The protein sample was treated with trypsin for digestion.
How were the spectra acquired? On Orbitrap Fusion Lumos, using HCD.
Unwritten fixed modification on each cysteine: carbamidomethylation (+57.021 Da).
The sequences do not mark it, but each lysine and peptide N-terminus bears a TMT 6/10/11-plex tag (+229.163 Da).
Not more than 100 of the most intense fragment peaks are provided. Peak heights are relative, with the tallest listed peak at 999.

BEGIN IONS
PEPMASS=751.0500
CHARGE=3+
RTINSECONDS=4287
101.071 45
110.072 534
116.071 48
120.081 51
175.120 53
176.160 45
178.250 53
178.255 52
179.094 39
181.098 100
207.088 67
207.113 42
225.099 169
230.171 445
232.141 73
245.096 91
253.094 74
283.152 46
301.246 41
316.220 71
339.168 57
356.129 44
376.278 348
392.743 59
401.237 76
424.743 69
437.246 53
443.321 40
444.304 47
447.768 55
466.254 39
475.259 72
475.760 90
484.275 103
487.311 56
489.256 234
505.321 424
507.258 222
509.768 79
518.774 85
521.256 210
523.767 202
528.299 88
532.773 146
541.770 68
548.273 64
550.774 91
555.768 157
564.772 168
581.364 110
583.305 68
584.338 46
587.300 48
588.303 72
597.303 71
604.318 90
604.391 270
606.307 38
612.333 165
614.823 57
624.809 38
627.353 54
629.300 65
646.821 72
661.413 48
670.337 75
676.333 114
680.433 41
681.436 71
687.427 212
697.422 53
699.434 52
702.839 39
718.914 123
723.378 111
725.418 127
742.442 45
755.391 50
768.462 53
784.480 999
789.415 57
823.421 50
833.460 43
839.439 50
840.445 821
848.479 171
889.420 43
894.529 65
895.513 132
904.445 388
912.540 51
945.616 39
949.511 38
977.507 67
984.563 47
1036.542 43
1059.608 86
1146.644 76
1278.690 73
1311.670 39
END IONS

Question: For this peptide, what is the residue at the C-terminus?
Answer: Residue: lysine (K).

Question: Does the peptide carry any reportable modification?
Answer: Affirmative: oxidation on M3 and oxidation on M12.

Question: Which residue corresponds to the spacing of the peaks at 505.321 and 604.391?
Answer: The spacing of 99.070 matches valine (V), whose residue mass is 99.068.

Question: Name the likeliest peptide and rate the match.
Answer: NGM(ox)QLDHSFQPM(ox)VEK
Est. probability: 0.99

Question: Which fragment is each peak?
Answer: 784.480 = y5-CH4SO+, 840.445 = b6-CH4SO+, 110.072 = immonium H, 230.171 = intact tag, 505.321 = y2+, 904.445 = b6+, 376.278 = y1+, 604.391 = y3+, 687.427 = y4-CH4SO+, 521.256 = b7++, 848.479 = y5+, 564.772 = b8++, 612.333 = b4-CH4SO+, 555.768 = b8-H2O++, 725.418 = b5-CH4SO+, 676.333 = b4+, 484.275 = b3-CH4SO+, 1059.608 = y7-CH4SO+, 401.237 = b2+, 1146.644 = y8-CH4SO+, 316.220 = a1+, 424.743 = y5++, 977.507 = b7-CH4SO+, 629.300 = b9-H2O++, 548.273 = b3+, 392.743 = y5-CH4SO++, 789.415 = b5+, 487.311 = y2-H2O+, 912.540 = y6-CH4SO+, 120.081 = immonium F, 101.071 = immonium Q

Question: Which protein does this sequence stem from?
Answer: VWA containing CoxE family protein (Dhaf_4081, B8FT74), residues 145 to 159.

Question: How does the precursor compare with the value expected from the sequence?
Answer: The calculated m/z comes out at 751.0466, for an error of +4.6 ppm.

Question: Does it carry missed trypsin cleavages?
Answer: Zero.